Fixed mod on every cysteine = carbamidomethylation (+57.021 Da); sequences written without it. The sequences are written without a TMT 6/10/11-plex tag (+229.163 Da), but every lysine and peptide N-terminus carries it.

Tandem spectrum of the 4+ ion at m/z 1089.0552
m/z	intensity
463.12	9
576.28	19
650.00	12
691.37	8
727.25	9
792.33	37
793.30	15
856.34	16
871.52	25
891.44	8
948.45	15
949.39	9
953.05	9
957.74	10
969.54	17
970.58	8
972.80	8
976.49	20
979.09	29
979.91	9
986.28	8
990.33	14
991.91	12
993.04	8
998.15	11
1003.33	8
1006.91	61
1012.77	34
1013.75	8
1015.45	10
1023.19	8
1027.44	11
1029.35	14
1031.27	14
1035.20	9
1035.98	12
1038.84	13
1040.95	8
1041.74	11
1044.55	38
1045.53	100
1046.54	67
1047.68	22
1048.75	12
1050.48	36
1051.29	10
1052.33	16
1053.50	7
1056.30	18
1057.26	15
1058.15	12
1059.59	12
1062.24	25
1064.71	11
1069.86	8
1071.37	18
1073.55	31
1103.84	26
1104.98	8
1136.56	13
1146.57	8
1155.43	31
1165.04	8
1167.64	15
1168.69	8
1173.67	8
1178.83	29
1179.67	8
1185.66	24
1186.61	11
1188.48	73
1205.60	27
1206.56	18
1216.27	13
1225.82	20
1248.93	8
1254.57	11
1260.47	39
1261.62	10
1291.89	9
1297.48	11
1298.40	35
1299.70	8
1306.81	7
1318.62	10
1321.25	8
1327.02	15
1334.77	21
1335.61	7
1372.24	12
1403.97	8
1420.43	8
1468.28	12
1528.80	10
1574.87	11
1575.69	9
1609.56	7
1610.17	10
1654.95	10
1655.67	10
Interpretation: VGNVQELSELSEQVLETLHDAM[Oxidation]HETLCPGVTDISK
Estimated confidence: 99%
Formula: C180[13C]8H308N46[15N]2O65S2; Monoisotopic mass: 4352.1922 Da; Precursor mass error: -0.1 ppm; Matched intensity: 41%; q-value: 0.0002; Observed mass: 4352.192 Da; Order not shown by the fragments: V1-Q5, E9-L10, Q13-V14, L15-D20, A21-M22, H23-T25, S34-K35
Explained peaks: y2 +SK at 463.12 | y3 +I at 576.28 | y4 +D at 691.37 | y5 +T at 792.33 | y6 +V at 891.44 | y7 +G at 948.45 | y8 +P at 1045.53 | y9 +C at 1205.60 | y10 +L at 1318.62 | y21 2+ at 1306.81 | y23 2+ +QV at 1420.43 | y24 3+ +E at 990.33 | b5 at 727.25 | b6 +E at 856.34 | b7 +L at 969.54 | b8 +S at 1056.30 | b10 +EL at 1298.40 | b20 2+ at 1225.82 | b22 2+ +AM[Oxidation] at 1334.77 | b25 3+ +HET at 1012.77 | b26 2+ +L at 1574.87 | b26 3+ at 1050.48 | b27 2+ +C at 1654.95 | y8-H2O at 1027.44 | y21 3+ or b14 2+ at 871.52 | y19 2+ or b9 at 1185.66 | y5 isotope at 793.30 | y7 isotope at 949.39 | b7 isotope at 970.58 | y8 isotope at 1046.54 | b8 isotope at 1057.26 | y9 isotope at 1206.56

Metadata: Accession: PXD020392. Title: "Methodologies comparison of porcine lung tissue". The sample was sourced from Sus scrofa domesticus. Sample conditions: material: lung tissue; tmt mix: control and hydrogen sulfide inhalation lung samples; fraction: fraction 4. Digestion: trypsin. MS2 spectra: CID, acquired on Orbitrap Fusion Lumos. Low-resolution MS/MS; allow 0.5 m/z on fragment masses.